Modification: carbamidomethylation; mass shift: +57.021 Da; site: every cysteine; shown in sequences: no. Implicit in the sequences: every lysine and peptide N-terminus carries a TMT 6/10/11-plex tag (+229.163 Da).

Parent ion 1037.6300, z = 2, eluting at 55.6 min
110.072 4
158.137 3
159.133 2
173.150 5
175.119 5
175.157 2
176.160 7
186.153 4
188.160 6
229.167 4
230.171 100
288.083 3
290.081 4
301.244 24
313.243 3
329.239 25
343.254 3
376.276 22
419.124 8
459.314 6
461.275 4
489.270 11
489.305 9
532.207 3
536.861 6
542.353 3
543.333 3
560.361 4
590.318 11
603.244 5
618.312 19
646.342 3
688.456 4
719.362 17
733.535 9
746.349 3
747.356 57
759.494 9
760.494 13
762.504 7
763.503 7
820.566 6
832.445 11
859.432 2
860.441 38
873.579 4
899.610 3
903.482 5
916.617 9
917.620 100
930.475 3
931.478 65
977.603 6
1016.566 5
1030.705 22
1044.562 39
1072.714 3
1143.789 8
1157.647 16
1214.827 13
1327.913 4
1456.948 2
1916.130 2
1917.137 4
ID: VCEEIAIIPSKK
Certainty: highly likely
Modifications: only the fixed ones; Matched intensity: 80%; Bond coverage: 11 of 11; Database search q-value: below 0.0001; From protein: Small ribosomal subunit protein eS17 (Rps17, P63276); Position in protein: 34-45; Neutral mass: 2073.245 Da
Marked peaks: y4+ (917.620), whole tag (230.171), b6+ (931.478), b4+ (747.356), b7+ (1044.562), b5+ (860.441), b1+ (329.239), a1+ (301.244), y1+ (376.276), y5+ (1030.705), b3+ (618.312), a4+ (719.362), b8+ (1157.647), y7+ (1214.827), b2+ (489.270), a3+ (590.318), a5+ (832.445), y2+ (733.535), y6+ (1143.789), internal CEE (419.124), y3+ (820.566), a6+ (903.482), a7+ (1016.566), a2+ (461.275), y8+ (1327.913), internal CE (290.081), y4-H2O+ (899.610), internal PSK (542.353), internal CEEI (532.207), y9+ (1456.948)

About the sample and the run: This one is from Mus musculus. Recorded for this sample: material: skeletal muscle. Proteolytic enzyme: trypsin. The mass spectrometer used for acquisition was Q Exactive HF.